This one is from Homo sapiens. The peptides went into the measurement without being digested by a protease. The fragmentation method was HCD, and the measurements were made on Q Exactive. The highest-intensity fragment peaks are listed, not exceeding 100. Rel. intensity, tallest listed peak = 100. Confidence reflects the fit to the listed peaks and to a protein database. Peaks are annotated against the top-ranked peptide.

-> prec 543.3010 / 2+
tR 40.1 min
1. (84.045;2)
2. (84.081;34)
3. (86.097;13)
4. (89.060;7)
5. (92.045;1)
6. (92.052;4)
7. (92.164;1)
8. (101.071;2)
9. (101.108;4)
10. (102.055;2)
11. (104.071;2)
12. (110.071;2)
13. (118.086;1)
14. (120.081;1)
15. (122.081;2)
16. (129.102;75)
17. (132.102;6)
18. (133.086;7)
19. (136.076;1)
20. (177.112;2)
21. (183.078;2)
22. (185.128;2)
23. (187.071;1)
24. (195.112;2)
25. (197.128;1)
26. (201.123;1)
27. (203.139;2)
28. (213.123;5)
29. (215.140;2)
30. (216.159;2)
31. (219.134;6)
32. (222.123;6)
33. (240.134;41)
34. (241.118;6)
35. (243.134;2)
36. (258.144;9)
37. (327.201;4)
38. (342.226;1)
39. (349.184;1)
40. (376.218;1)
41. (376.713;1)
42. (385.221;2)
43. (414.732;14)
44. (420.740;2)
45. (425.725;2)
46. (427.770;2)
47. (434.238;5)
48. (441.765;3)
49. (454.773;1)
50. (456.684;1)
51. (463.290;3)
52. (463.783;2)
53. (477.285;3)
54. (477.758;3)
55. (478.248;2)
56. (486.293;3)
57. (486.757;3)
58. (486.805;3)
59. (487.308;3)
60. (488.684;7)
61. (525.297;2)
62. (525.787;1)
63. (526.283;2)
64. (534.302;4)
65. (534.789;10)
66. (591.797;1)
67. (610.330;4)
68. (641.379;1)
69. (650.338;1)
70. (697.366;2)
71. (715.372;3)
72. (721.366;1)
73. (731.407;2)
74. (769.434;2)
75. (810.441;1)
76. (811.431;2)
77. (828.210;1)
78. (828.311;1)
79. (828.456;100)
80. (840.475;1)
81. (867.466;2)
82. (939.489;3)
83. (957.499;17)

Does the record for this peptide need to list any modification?
Nope.

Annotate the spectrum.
[(132.102, "y1+ +L"), (219.134, "y2+ +S"), (731.407, "y6+"), (828.456, "y7+ +P"), (414.732, "y7++"), (957.499, "y8+ +E"), (258.144, "b2+ +KE"), (867.466, "b7+"), (434.238, "b7++"), (477.758, "b8++ +S"), (201.123, "y2-H2O+"), (810.441, "y7-H2O+"), (811.431, "y7-NH3+"), (939.489, "y8-H2O+"), (240.134, "b2-H2O+"), (241.118, "b2-NH3+"), (425.725, "b7-NH3++"), (101.108, "a1+"), (327.201, "a3+"), (534.789, "parent-NH3++"), (215.140, "int(LE-CO)"), (243.134, "int(LE)"), (610.330, "int(PNRLE)"), (697.366, "int(PNRLES)"), (84.045, "Imm-E-H2O"), (84.081, "Imm-K-NH3"), (86.097, "Imm-L/I"), (102.055, "Imm-E")]

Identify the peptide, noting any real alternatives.
KEPNRLESL
Assignment confidence: 0.99

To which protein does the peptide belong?
Kinetochore protein NDC80 homolog (NDC80, O14777), residues 288 to 296.

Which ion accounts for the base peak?
For m/z 828.456, the assignment is y7+: the last 7 residues (PNRLESL), charge 1+.

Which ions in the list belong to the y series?
y1, y2, y6, y7 and y8.

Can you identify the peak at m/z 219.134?
mz=219.134; ion=y2+; description=the last 2 residues (SL), charge 1+